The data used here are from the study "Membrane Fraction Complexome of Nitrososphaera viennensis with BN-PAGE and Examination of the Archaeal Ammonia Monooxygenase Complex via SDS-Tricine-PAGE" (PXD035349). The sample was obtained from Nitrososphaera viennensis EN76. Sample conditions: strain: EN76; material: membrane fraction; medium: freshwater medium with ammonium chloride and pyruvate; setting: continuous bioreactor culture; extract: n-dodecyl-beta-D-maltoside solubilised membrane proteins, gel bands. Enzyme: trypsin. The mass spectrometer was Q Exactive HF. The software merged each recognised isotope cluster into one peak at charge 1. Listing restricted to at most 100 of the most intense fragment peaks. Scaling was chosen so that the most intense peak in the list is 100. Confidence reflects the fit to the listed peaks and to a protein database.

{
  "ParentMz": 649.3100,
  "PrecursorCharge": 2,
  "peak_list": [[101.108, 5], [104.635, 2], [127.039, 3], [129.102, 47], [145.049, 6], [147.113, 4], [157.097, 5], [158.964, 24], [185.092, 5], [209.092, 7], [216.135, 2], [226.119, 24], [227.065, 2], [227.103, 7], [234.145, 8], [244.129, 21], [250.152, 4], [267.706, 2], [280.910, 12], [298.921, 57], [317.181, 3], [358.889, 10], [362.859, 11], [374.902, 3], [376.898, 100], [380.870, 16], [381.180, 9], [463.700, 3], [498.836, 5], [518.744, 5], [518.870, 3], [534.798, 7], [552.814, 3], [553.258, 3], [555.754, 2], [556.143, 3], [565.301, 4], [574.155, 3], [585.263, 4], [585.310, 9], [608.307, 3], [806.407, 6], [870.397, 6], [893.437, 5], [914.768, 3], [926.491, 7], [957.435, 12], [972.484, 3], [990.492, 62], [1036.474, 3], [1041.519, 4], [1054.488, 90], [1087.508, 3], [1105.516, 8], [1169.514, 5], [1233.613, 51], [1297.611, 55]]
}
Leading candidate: KDPSGTM[Oxidation]AIM[Oxidation]SK (firm)
Modifications: oxidation on M7 and oxidation on M10 | Precursor error: +0.1 ppm | Intensity explained: 51% | Backbone bonds with an ion: 8 of 11 | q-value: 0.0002 | Source protein: Putative SAM-dependent methyltransferase (NVIE_019750, A0A060HRS8) | Position in protein: 501-512 | Residues whose order the peaks leave open: G5-M7, A8-I9
Identified fragments: 101.108 (a(1)); 129.102 (y(1)-H2O); 147.113 (y(1)); 216.135 (a(2)); 226.119 (b(2)-H2O); 227.103 (b(2)-NH3); 234.145 (y(2)); 244.129 (b(2)); 317.181 (y(3)-CH4SO); 381.180 (y(3)); 518.744 (y(10)-H2O++); 565.301 (y(5)); 585.263 (y(11)++); 806.407 (y(8)-CH4SO); 870.397 (y(8)); 893.437 (y(9)-CH4SO); 957.435 (y(9)); 990.492 (y(10)-CH4SO); 1036.474 (y(10)-H2O); 1054.488 (y(10)); 1087.508 (b(11)-CH4SO); 1105.516 (y(11)-CH4SO); 1169.514 (y(11)); 1297.611 (precursor)